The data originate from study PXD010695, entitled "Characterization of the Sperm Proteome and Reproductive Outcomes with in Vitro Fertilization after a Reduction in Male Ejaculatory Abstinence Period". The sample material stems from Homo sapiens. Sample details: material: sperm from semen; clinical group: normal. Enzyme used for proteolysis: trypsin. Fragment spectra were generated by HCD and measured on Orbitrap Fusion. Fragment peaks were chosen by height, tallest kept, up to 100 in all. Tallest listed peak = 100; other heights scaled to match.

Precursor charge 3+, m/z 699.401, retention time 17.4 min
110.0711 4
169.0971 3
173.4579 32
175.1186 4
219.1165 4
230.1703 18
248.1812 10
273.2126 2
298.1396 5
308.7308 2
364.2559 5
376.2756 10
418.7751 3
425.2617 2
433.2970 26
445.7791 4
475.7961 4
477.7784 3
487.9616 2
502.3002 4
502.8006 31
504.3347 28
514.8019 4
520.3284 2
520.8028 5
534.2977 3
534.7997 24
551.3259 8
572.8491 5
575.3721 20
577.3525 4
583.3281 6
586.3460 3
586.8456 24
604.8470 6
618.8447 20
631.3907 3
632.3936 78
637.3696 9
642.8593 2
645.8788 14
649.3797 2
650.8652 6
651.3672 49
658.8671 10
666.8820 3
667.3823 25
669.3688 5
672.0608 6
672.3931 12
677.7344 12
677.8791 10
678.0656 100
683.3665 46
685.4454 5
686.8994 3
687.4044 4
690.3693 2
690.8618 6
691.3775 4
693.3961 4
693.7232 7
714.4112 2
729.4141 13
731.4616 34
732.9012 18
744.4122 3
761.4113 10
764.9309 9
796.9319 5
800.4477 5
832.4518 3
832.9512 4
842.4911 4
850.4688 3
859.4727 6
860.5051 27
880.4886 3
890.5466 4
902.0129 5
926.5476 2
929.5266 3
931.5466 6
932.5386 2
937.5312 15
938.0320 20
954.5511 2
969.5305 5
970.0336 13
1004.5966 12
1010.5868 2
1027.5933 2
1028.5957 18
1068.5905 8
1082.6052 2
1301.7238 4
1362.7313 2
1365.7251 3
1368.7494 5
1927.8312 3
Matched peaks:
  376.28 y1 +K(tmt)
  433.30 y2 +G
  504.33 y3 +A
  575.37 y4 +A
  632.39 y5 +G
  731.46 y6 +V
  860.51 y7 +E
  931.55 y8 +A
  1028.60 y9 +P
  514.80 y9++
  1362.73 y12 +GYN
  954.55 b4
  477.78 b4++
  1068.59 b5 +N
  534.80 b5++
  583.33 b6++ +P
  618.84 b7++ +A
  1365.73 b8 +E
  683.37 b8++
  732.90 b9++ +V
  761.41 b10++ +G
  796.93 b11++ +A
  832.45 b12++ +A
  842.49 y7-H2O
  1010.59 y9-H2O
  890.55 b4-CH4SO
  937.53 b4-NH3
  1004.60 b5-CH4SO
  1301.72 b8-CH4SO
  678.07 precursor-CH4SO+++
  693.40 precursor-H2O+++
  693.72 precursor-NH3+++
  169.10 PA internal
  298.14 PAE internal
  230.17 tag ion
  832.95 b12++ isotope
Ranking:
  (tmt)-M(ox)K(tmt)GYNPAEVGAAGK(tmt) [0.99]
Modified residues: a TMT 6/10/11-plex tag on the N-terminus, oxidation on M1, a TMT 6/10/11-plex tag on K2 and a TMT 6/10/11-plex tag on K14; Calculated mass: 2095.1704 Da; Intensity explained: 55%; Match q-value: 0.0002; Observed mass: 2095.181 Da; Order taken from the database: M1-K2, G3-Y4